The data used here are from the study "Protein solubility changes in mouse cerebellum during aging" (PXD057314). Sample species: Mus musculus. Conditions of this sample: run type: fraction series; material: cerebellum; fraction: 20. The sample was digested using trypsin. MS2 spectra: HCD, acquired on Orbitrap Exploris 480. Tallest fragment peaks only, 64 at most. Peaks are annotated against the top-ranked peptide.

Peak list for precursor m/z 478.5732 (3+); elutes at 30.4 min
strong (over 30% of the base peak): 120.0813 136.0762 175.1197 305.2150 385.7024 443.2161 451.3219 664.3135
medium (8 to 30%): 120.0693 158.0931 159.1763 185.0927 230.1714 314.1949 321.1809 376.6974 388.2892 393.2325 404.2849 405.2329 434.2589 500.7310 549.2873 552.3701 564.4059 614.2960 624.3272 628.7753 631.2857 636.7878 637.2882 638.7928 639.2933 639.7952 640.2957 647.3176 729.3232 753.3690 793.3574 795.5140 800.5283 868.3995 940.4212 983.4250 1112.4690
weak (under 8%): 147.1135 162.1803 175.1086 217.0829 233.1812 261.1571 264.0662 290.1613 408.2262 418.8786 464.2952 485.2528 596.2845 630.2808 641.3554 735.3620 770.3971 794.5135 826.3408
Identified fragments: 175.12 (y1+), 641.36 (y4+), 321.18 (y4++), 770.40 (y5+), 385.70 (y5++), 443.22 (y6++), 500.73 (y7++), 434.26 (b1+), 549.29 (b2+), 664.31 (b3+), 793.36 (b4+), 940.42 (b5+), 158.09 (y1-NH3+), 314.19 (y2-NH3+), 624.33 (y4-NH3+), 753.37 (y5-NH3+), 376.70 (y5-H2O++), 868.40 (y6-NH3+), 983.43 (y7-NH3+), 596.28 (int. EFYR), 120.08 (immonium F), 136.08 (immonium Y), 305.22 (intact tag)
Best hit: (+304.21)-EDDEFYRR [99%]
PTMs: a TMTpro tag on the N-terminus
Calculated monoisotopic mass: 1432.6907 Da
Precursor mass error: +4.9 ppm
Share of listed intensity explained: 58%
Observed mass: 1432.698 Da
Order taken from the database: Y6-R7